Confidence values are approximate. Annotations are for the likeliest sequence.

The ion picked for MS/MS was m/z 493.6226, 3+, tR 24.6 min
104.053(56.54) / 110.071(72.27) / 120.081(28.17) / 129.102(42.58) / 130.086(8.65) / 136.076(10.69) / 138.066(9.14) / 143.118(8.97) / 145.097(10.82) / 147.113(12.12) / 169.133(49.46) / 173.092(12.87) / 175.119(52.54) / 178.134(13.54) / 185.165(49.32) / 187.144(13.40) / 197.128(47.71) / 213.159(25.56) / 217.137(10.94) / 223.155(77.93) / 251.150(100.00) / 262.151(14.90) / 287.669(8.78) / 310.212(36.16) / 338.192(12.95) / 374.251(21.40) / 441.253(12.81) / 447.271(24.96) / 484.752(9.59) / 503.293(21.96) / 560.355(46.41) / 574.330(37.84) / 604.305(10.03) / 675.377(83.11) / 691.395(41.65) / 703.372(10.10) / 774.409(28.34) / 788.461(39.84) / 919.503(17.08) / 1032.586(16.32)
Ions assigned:
mz,ion
175.119,y1 +R
374.251,y3 +AK
503.293,y4 +E
574.330,y5 +A
287.669,y5^2+
675.377,y6 +T
338.192,y6^2+
788.461,y7 +I
919.503,y8 +M
1032.586,y9 +L
251.150,b2 +HL
447.271,b4 +PV
560.355,b5 +L
691.395,b6 +M
223.155,a2
145.097,int. TA-28
169.133,int. PV-28
173.092,int. TA
185.165,int. VL-28
197.128,int. PV
213.159,int. VL
310.212,int. LPV
441.253,int. PVLM
104.053,Imm-M
110.071,Imm-H
Match: HLPVLMITAEAKR (confidence 99%)
PTMs: none; Share of listed intensity explained: 81%; Bonds covered: 9 of 12; Organism: Aliivibrio salmonicida; Precursor neutral mass: 1477.846 Da

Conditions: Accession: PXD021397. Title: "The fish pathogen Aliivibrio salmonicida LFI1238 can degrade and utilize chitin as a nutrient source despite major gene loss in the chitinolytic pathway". Sample: Aliivibrio salmonicida LFI1238. Experimental condition: strain: LFI1238; medium: minimal medium with 1% beta-chitin as sole carbon source; time: mid-exponential phase. The digesting enzyme was trypsin. Peptides were fragmented with HCD and the spectra were recorded on Q Exactive.